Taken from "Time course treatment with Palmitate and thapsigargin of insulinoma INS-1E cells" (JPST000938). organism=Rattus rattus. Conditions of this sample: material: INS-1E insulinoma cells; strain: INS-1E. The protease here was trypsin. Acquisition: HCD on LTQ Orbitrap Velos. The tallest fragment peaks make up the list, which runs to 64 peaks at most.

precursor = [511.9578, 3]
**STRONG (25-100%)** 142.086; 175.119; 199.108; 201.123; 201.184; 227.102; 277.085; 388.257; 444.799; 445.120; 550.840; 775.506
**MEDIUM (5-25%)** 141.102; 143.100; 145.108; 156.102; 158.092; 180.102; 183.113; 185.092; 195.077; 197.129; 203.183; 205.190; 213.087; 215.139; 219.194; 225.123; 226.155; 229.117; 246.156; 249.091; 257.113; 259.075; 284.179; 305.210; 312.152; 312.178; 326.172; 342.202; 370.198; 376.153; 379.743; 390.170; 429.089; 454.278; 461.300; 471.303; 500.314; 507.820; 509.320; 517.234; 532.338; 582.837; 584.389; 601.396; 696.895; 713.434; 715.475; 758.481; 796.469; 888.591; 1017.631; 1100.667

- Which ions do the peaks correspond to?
  175.12 -> y1; 246.16 -> y2; 775.51 -> y4; 388.26 -> y4++; 888.59 -> y5; 444.80 -> y5++; 1017.63 -> y6; 509.32 -> y6++; 582.84 -> y7++; 696.90 -> y9++; 142.09 -> b1; 257.11 -> b2; 370.20 -> b3; 517.23 -> b4; 158.09 -> y1-NH3; 758.48 -> y4-NH3; 379.74 -> y4-NH3++; 500.31 -> y6-H2O++; 1100.67 -> y7-CH4SO; 550.84 -> y7-CH4SO++; 229.12 -> a2; 342.20 -> a3; 376.15 -> DIM(+15.99) internal; 390.17 -> IM(+15.99)E internal; 601.40 -> PK(+304.21)A internal; 305.21 -> tag ion

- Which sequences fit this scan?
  {"(+42.01)-VDIM(+15.99)ELPK(+304.21)AR": 0.99}

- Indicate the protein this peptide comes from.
  Replication protein A 14 kDa subunit (Rpa3, A6IDX0, Rattus norvegicus), residues 2 to 11.

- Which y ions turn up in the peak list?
  y1, y2, y4, y5, y6, y7 and y9.